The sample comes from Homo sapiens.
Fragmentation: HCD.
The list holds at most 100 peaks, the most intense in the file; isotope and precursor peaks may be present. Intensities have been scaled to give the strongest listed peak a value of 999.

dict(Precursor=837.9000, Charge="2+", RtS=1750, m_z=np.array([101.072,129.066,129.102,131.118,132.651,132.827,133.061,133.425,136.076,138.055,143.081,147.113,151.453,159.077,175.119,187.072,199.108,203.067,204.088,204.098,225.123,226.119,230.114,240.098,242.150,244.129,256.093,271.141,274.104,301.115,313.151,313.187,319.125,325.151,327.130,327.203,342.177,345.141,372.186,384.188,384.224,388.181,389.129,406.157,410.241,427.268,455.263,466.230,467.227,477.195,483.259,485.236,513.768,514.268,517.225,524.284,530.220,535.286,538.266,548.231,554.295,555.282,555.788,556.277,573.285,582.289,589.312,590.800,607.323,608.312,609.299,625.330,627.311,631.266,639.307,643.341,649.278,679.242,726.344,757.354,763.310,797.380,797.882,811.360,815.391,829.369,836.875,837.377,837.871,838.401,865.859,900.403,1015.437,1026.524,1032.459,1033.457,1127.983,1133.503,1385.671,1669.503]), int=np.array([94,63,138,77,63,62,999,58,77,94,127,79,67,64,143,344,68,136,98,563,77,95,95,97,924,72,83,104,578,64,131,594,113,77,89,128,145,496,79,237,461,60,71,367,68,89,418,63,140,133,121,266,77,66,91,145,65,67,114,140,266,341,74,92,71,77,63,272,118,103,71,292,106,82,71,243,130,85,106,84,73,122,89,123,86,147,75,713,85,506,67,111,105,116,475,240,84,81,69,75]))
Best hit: IQAAASTPTNATAASDAN (prob. 99%)
Mods: none
Chemical formula: C67H111N21O29
Calculated mass: 1673.7857 Da
Protein: Glycogen synthase kinase-3 beta (GSK3B, P49841)
Location: 384-401
Neutral mass: 1673.785 Da
Order not shown by the fragments: I1-Q2, P8-A11
Fragment assignments: 133.06 -> y1 | 204.10 -> y2 | 319.13 -> y3 | 406.16 -> y4 | 477.20 -> y5 | 548.23 -> y6 | 649.28 -> y7 | 1032.46 -> y11 | 1133.50 -> y12 | 242.15 -> b2 | 313.19 -> b3 | 384.22 -> b4 | 455.26 -> b5 | 643.34 -> b7 | 1026.52 -> b11 | 187.07 -> y2-NH3 | 301.12 -> y3-H2O | 389.13 -> y4-NH3 | 530.22 -> y6-H2O | 631.27 -> y7-H2O | 1015.44 -> y11-NH3 | 225.12 -> b2-NH3 | 524.28 -> b6-H2O | 625.33 -> b7-H2O | 427.27 -> a5 | 143.08 -> int. AA | 159.08 -> int. AS | 199.11 -> int. TP | 203.07 -> int. SD | 226.12 -> int. ATA-H2O | 230.11 -> int. AAS | 244.13 -> int. ATA | 256.09 -> int. ASD-H2O | 271.14 -> int. QAA | 274.10 -> int. ASD | 313.15 -> int. PTN | 342.18 -> int. QAAA | 345.14 -> int. AASD | 384.19 -> int. PTNA | 388.18 -> int. TNAT | 485.24 -> int. PTNAT | 556.28 -> int. PTNATA | 101.07 -> immonium Q | 1033.46 -> y11 13C